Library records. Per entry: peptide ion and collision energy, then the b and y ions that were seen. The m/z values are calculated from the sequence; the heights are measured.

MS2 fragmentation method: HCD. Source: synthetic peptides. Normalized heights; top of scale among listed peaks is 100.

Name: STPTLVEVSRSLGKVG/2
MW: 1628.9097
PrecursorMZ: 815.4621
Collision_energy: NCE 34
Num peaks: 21
175.108 5 y2
189.087 14 b2
303.203 11 y3
360.224 13 y4
387.187 10 b4
500.271 6 b5
599.340 8 b6
622.372 6 y12^2
716.441 9 y7
721.422 83 y14^2
771.946 5 y15^2
777.946 19 b15^2
803.473 30 y8
902.542 40 y9
1031.584 91 y10
1130.653 100 y11
1243.737 38 y12
1270.700 15 b12
1327.722 8 b13
1344.785 26 y13
1441.837 27 y14

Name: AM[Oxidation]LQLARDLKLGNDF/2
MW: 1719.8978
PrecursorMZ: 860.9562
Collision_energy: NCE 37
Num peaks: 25
166.086 16 y1
219.080 100 b2
281.113 36 y2
332.164 26 b3
395.156 5 y3
452.178 7 y4
458.239 6 b8^2
460.222 11 b4
565.262 14 y5
573.307 4 b5
635.371 8 b11^2
663.882 5 b12^2
693.357 17 y6
720.903 4 b13^2
751.920 6 y13^2
778.417 6 b14^2
806.441 11 y7
915.472 29 b8
1028.556 21 b9
1077.569 9 y9
1148.606 23 y10
1156.651 9 b10
1261.690 22 y11
1389.749 9 y12
1502.833 15 y13

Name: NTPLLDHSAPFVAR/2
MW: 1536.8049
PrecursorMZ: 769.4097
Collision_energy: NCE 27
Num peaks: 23
175.119 2 y1
216.098 6 b2
246.156 2 y2
426.235 4 b4
442.741 2 y8^2
500.254 2 y9^2
539.319 3 b5
556.796 4 y10^2
589.346 7 y5
613.338 1 y11^2
654.346 2 b6
660.383 5 y6
661.864 100 y12^2
712.388 7 y13^2
747.415 13 y7
791.405 3 b7
878.437 3 b8
884.474 13 y8
949.474 3 b9
999.501 14 y9
1112.585 8 y10
1225.669 2 y11
1322.722 9 y12

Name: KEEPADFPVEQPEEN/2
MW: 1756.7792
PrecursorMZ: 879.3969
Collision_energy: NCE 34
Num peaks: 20
133.061 16 y1
258.145 4 b2
262.103 17 y2
387.187 16 b3
391.146 6 y3
457.716 5 b8^2
488.199 100 y4
555.277 12 b5
571.772 2 b10^2
616.257 5 y5
635.801 2 b11^2
670.304 31 b6
684.328 2 b12^2
817.373 46 b7
914.425 4 b8
941.421 6 y8
1013.494 19 b9
1088.490 2 y9
1142.536 12 b10
1270.595 20 b11

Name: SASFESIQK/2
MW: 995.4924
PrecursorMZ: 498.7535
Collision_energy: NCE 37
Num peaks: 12
147.113 24 y1
159.076 100 b2
246.108 15 b3
275.171 45 y2
376.203 2 y6^2
388.255 17 y3
455.237 1 y8^2
475.287 51 y4
604.330 53 y5
751.398 22 y6
838.430 40 y7
909.468 2 y8